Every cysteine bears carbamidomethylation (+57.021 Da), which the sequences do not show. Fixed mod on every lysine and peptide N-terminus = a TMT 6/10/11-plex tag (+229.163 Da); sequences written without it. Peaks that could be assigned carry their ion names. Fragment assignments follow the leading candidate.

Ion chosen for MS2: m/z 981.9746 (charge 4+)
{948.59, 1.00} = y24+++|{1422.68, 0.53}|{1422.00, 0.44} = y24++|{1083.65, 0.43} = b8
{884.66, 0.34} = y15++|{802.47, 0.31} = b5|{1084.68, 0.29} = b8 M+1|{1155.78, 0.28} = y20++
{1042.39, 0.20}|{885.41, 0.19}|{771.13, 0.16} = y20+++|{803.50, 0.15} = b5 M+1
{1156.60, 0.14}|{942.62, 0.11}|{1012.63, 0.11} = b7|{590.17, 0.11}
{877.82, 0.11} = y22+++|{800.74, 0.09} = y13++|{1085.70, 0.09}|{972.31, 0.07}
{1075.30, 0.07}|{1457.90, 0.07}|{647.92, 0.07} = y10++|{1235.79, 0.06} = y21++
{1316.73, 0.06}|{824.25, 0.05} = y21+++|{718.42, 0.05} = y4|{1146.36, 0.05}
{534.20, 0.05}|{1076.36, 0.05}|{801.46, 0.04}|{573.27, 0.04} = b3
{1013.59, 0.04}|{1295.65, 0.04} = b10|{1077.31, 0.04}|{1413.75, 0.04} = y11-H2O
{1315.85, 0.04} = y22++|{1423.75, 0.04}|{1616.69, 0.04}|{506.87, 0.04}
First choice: TLETQPLAPDCCPSDQDPAPAHPSPHASPMNK [very likely]
Modifications: only the fixed ones
Elemental formula: C161[13C]8H264N44[15N]2O55S3
Theoretical neutral mass: 3923.8646 Da
Order taken from the database: T1-E3, T4-Q5, P6-L7, P9-D10, P13-D17, P18-A19, P20-H22, P23-S28, P29-K32

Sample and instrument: Species of origin: Homo sapiens. Recorded for this sample: run type: fraction series; strain: Jurkat; material: cells; health: T-cell acute lymphoblastic leukemia cell line; time: 4 hours; tmt channels: vehicle (DMSO) x3, ALV1 1 µM, ALV2 1 µM; fraction: 7. The protease here was trypsin. Tandem mass spectra were obtained on Orbitrap Fusion Lumos by means of CID fragmentation. Fragment m/z values are accurate only to about 0.5.